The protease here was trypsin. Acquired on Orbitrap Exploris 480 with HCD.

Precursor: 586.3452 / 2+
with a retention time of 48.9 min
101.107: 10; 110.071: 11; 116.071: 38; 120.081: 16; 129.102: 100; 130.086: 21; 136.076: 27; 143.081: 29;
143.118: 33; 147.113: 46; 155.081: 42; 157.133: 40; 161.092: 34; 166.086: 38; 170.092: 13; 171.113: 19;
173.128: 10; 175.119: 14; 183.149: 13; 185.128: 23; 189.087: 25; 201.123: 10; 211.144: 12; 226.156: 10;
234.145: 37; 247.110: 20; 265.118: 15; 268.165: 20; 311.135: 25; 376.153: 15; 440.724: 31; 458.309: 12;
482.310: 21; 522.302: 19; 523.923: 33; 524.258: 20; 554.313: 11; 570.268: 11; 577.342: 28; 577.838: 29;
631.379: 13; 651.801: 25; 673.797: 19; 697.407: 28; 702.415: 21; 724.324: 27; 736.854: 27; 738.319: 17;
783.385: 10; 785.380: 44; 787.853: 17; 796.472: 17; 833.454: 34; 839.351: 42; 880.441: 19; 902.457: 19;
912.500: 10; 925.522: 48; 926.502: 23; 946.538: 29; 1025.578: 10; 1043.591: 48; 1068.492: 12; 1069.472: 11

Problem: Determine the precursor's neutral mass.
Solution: By the relation M = (m/z − 1.00728) × 2, M is 1170.676 Da.

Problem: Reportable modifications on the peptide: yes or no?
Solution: No, none to report.

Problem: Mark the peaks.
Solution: 101.107 [a1] | 129.102 [y1-H2O] | 130.086 [y1-NH3] | 147.113 [y1] | 226.156 [b2] | 522.302 [y11++] | 577.342 [parent-H2O++] | 577.838 [parent-NH3++] | 631.379 [y7] | 702.415 [y8] | 833.454 [y9] | 912.500 [b10] | 946.538 [y10] | 1025.578 [b11] | 1043.591 [y11]

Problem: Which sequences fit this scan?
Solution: KPLMAGAVSGLK
Estimated confidence: 99%
Could also be: n/a